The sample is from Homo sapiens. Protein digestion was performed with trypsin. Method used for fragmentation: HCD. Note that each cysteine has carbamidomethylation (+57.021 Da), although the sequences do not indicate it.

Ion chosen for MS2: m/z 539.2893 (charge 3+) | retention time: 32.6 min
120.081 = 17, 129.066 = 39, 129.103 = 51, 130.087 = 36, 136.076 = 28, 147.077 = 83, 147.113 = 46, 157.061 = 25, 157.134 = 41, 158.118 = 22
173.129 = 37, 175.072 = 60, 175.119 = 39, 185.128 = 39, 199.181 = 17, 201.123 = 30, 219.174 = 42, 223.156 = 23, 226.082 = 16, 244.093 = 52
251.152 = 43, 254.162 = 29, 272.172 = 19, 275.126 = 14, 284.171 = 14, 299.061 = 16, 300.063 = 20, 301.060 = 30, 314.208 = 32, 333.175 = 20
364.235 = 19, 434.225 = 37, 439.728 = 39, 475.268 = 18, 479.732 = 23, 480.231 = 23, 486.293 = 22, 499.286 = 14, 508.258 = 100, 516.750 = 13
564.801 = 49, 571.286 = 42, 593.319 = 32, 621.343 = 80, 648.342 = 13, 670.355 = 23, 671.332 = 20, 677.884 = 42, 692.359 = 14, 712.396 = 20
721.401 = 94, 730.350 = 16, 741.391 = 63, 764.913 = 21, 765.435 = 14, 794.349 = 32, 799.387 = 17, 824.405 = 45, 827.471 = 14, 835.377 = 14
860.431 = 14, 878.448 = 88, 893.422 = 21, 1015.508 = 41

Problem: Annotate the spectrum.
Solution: 147.113 is y1 +K, 333.175 is y3 +GE, 434.225 is y4 +T, 571.286 is y5 +H, 670.355 is y6 +V, 741.391 is y7 +A, 878.448 is y8 +H, 439.728 is y8^2, 1015.508 is y9 +H, 508.258 is y9^2, 564.801 is y10^2 +I, 621.343 is y11^2 +L, 677.884 is y12^2 +L, 721.401 is y13^2 +S, 764.913 is y14^2 +S, 175.072 is b2 +SS, 129.103 is y1-18, 130.087 is y1-17, 860.431 is y8-18, 712.396 is y13-18^2, 157.061 is b2-18, 244.093 is b3-18, 147.077 is a2, 173.129 is SL-28 internal, 201.123 is SL internal, 223.156 is IH-28 internal, 251.152 is IH internal, 275.126 is HH internal, 314.208 is SLL internal, 364.235 is LIH internal

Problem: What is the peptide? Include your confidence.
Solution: SSSLLIHHAVHTGEK, probability 0.99

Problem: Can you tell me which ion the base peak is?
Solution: It is y9^2 at m/z 508.258: the last 9 residues (HHAVHTGEK), charge 2+.

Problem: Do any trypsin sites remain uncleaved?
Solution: No.